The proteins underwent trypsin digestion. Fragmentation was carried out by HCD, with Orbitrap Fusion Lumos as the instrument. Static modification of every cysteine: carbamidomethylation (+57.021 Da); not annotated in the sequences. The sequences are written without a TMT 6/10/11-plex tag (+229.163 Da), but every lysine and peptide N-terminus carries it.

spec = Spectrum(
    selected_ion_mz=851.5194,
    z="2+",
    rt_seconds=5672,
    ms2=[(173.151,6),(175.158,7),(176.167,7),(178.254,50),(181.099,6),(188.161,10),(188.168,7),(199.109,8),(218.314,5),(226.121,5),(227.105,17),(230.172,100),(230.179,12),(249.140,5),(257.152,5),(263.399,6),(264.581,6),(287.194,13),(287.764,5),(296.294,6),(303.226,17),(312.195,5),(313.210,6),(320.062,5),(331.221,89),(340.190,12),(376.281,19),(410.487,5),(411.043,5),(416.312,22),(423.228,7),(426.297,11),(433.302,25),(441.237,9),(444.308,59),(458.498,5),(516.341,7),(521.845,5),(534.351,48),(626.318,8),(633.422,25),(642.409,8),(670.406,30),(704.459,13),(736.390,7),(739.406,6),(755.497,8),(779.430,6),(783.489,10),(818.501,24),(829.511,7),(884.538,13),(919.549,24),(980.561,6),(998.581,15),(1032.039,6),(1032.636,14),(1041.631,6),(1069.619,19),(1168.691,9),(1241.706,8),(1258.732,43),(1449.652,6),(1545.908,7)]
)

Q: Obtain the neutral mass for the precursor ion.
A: A neutral mass of 1701.024 Da follows from (m/z − 1.00728) × 2.

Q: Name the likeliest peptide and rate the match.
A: TLPELTNAVTGK
Est. probability: 99%

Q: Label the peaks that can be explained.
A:
  376.281 y1 +K
  433.302 y2 +G
  534.351 y3 +T
  633.422 y4 +V
  704.459 y5 +A
  818.501 y6 +N
  919.549 y7 +T
  1032.636 y8 +L
  1258.732 y10 +PE
  331.221 b1 +T
  444.308 b2 +L
  670.406 b4 +PE
  783.489 b5 +L
  884.538 b6 +T
  998.581 b7 +N
  1069.619 b8 +A
  1168.691 b9 +V
  516.341 y3-18
  1241.706 y10-17
  426.297 b2-18
  303.226 a1
  416.312 a2
  642.409 a4
  755.497 a5
  1041.631 a8
  199.109 PE-28 internal
  227.105 PE internal
  340.190 LPE internal
  441.237 PELT internal
  626.318 PELTNA internal
  230.172 intact tag

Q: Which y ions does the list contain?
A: y1, y2, y3, y4, y5, y6, y7, y8 and y10.

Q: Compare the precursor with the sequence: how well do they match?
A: Theoretical m/z = 851.5112, thus error = +9.6 ppm.